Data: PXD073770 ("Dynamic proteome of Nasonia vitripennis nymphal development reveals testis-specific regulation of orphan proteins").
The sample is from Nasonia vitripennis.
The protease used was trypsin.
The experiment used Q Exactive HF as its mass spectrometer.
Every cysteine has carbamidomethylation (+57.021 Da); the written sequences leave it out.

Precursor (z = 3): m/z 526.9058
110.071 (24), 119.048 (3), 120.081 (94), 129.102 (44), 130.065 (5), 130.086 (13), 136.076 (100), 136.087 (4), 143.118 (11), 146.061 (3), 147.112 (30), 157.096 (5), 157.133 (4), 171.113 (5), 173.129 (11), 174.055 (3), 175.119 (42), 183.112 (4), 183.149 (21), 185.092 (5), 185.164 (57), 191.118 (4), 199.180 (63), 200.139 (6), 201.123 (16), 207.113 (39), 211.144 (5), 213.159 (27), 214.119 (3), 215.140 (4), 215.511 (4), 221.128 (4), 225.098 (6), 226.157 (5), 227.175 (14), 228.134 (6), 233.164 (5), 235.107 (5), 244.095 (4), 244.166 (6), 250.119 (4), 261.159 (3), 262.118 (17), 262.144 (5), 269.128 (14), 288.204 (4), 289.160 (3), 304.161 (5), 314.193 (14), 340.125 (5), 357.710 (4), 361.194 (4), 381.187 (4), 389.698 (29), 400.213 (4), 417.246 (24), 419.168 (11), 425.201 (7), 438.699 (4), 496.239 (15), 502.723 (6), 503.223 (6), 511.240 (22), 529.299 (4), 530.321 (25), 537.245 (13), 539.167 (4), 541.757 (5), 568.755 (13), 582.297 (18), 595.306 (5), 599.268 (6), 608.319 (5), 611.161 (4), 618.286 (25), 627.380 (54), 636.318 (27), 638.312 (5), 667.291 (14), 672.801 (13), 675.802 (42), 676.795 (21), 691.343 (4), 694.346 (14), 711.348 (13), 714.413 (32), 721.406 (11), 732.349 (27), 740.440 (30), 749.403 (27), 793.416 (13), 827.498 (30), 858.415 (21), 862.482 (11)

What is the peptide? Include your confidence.
AYFDSHFEPFYR (prob. 0.99)

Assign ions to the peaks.
immonium Y = 136.076; immonium F = 120.081; y1 = 175.119; a2 = 207.113; immonium H = 110.071; y6 = 858.415; y4 = 582.297; y10++ = 672.801; y5 = 711.348; y11+++ = 503.223; y9++ = 599.268; y8++ = 541.757; b2 = 235.107; DSH internal = 340.125
Likely interfering peptide: KFNM(ox)VIISPILER (3+, m/z 525.97): y2 = 304.161; y3 = 417.246; b4 = 537.245; y5 = 627.380; b5 = 636.318; y6 = 714.413; b6 = 749.403; y7 = 827.498; b7 = 862.482